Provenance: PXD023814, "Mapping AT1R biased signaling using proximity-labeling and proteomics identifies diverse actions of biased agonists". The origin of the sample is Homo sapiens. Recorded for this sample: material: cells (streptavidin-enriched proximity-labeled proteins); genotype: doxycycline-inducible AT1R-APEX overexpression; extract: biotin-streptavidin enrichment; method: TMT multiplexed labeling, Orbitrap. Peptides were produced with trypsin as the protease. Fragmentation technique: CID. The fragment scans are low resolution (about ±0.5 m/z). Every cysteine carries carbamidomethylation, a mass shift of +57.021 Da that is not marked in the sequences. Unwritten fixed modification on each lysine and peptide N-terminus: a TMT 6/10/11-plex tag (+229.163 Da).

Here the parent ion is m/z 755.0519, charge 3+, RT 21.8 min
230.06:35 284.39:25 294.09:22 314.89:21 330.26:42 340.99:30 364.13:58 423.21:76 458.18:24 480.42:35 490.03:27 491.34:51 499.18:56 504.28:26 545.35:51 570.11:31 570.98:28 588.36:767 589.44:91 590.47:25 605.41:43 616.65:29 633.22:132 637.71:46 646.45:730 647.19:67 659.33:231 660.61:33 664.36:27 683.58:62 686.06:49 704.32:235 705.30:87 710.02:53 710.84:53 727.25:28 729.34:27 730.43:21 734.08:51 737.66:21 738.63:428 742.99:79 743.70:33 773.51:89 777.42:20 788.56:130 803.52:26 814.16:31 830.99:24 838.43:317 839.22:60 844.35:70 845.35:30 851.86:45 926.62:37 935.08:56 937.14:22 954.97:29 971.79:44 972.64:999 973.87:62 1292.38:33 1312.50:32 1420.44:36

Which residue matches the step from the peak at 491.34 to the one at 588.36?
They sit 97.02 apart, and that matches proline (P) (residue mass 97.05).

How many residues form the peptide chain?
It contains 16 residues.

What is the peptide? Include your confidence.
AMLNNAQPDQYEAPDK
Confidence in the match: confident, 99%
Other possibilities: none close

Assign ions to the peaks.
y2	491.34
b3	545.35
y3	588.36
y3 isotope	589.44
y9++	646.45
y4 or b4	659.33
b11++	738.63
b5	773.51
y5	788.56
b13++	838.43
b6	844.35
b6 isotope	845.35
b7	972.64

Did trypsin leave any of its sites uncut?
It has none.

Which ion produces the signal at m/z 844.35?
What appears at m/z 844.35 is b6, namely the first 6 residues (AMLNNA), charge 1+.

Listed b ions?
b3, b5, b6, b7, b11 and b13.